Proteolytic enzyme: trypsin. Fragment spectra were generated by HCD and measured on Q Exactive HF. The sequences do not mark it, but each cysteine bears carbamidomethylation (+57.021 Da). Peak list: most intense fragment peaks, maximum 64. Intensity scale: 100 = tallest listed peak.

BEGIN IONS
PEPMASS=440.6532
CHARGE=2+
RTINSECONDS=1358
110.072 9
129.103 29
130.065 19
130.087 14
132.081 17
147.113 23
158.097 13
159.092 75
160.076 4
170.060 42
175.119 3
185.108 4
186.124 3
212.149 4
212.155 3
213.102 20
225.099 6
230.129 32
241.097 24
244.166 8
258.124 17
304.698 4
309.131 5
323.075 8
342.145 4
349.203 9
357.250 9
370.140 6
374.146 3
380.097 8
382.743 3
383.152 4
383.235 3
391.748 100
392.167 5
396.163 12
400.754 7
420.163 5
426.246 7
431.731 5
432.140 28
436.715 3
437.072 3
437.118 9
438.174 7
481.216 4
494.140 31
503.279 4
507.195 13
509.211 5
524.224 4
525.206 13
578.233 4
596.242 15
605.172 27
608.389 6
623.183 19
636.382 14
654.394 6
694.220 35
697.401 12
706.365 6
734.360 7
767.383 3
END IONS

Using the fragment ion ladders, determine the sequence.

Since the precursor at m/z 440.6532 has charge 2+, its neutral mass is 879.292 Da.

y ions, from the C-terminus, starting at water plus a proton (19.018):
y? 323.075: +304.057 = an unassigned stretch
y? 380.097: +57.022 = G
y? 437.118: +57.021 = G
y? 494.140: +57.022 = G
y? 623.183: +129.043 = E
y? 694.220: +71.037 = A
Final y -> MH+: 186.08 = W

What the steps support is WAEGGG(304.057 Da); they leave the rest open.

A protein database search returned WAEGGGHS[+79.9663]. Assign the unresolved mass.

- HS[+79.9663]: calculated 304.057, observed 304.057
Its calculated mass is 879.291 Da, and the precursor gives 879.292.

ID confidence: 0.99
Ion assignments:
y2: 323.075
y3: 380.097
y4: 437.118
y5: 494.140
y6: 623.183
y7: 694.220
b2: 258.124
y2-H3PO4: 225.099
y5-H3PO4: 396.163
y6-H3PO4: 525.206
y6-H2O: 605.172
y7-H3PO4: 596.242
a2: 230.129
precursor-NH3++: 432.140
internal GGGH: 309.131
H immonium: 110.072
W immonium: 159.092